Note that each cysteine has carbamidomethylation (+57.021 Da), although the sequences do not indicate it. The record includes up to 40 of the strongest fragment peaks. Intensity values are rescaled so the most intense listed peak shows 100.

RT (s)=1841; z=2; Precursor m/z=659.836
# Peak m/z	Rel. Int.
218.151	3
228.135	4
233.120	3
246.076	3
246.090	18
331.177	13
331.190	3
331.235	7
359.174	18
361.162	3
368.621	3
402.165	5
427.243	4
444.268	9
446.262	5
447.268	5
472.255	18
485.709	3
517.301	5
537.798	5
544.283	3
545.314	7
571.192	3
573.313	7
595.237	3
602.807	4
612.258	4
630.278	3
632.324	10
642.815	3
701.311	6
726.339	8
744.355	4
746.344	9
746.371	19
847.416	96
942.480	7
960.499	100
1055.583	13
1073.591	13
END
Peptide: GGMILTNDADIAK
Conf.: very high
Other candidates: none
Cleavages seen: 10 of 12 | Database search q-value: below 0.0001 | Precursor neutral mass: 1317.657 Da
What each peak is: y2 (218.151), y3 (331.235), y4 (446.262), y5 (517.301), y6 (632.324), y7 (746.371), y8 (847.416), y9 (960.499), y10 (1073.591), y11++ (602.807), b3 (246.090), b4 (359.174), b5 (472.255), b6 (573.313), y9-H2O (942.480), y10-H2O (1055.583), a5 (444.268), a6 (545.314), int. TNDA (402.165)

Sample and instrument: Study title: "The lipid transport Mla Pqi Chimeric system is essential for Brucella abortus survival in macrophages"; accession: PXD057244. The sample analysed here came from Brucella abortus. Sample conditions: material: cell lysate; extract: Strep-tag affinity pull-down of MpcA (MagStrep XT beads). The proteins were cleaved with trypsin. Spectrometer: timsTOF Pro.